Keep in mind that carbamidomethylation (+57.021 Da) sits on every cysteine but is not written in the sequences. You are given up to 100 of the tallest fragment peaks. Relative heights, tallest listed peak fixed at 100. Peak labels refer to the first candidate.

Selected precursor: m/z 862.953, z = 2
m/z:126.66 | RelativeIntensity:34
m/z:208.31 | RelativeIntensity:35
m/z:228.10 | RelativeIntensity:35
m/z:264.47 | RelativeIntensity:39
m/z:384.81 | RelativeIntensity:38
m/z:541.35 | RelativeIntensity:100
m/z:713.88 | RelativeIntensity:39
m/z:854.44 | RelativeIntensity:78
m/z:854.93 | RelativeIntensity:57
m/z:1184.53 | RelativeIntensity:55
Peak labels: y4 541.35, b10 1184.53, prec-NH3 2+ 854.44
Ranking: {"GIETYFKTEDRPLR": 0.60}

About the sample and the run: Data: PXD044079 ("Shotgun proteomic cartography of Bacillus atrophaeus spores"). Sample source (organism): Bacillus atrophaeus ATCC 9372. The sample: strain: ATCC 9372; material: spores; extract: SDS-PAGE single band, trypsin digest. Protein digestion was performed with trypsin. Mass spectrometer used: Q Exactive HF.